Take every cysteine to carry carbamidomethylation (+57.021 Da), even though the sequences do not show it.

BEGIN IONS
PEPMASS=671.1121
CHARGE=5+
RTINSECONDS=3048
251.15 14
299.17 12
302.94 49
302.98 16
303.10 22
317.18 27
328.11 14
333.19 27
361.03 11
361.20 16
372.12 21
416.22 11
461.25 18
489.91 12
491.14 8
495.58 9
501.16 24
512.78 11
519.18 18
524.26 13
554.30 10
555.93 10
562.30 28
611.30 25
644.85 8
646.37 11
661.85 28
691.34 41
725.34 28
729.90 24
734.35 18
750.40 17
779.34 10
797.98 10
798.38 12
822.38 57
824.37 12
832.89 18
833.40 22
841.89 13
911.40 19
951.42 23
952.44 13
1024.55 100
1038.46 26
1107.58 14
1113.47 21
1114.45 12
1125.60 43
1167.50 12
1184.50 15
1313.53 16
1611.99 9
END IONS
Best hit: LHSHDIKYGSGSGQQSVTGVEASDDANSYWR
Match confidence: 0.90
Elemental formula: C142H211N43O52 | Error: +1.6 ppm | Bonds covered: 13 of 30 | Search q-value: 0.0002 | Protein: Stromal cell-derived factor 2-like protein 1 (SDF2L1, Q9HCN8) | Observed mass: 3350.524 Da | Residues whose order the peaks leave open: L1-H2, S3-K7, Y8-Q14, V17-V20, S23-D24, D25-A26, W30-R31
Annotation:
| m/z | ion |
|---|---|
| 725.34 | y5 |
| 611.30 | y4 |
| 833.40 | b16-NH3 2+ |
| 1113.47 | y9 |
| 911.40 | y7 |
| 832.89 | b16-H2O 2+ |
| 734.35 | b14 2+ |
| 1313.53 | y11 |
| 361.20 | y2 |
| 1184.50 | y10 |
| 251.15 | b2 |
| 841.89 | b16 2+ |
| 524.26 | y3 |
| 489.91 | b14 3+ |
| 798.38 | b15 2+ |
| 416.22 | b7 2+ |
| 779.34 | y6-NH3 |

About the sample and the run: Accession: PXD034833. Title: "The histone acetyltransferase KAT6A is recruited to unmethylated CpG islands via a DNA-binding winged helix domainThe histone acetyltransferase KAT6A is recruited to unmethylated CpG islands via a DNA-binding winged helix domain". The sample analysed here came from Homo sapiens. Experimental condition: strain: HEK293; material: cells; extract: FLAG immunoprecipitation. The digestion used trypsin. Mass spectrometer Q Exactive HF, fragmentation HCD.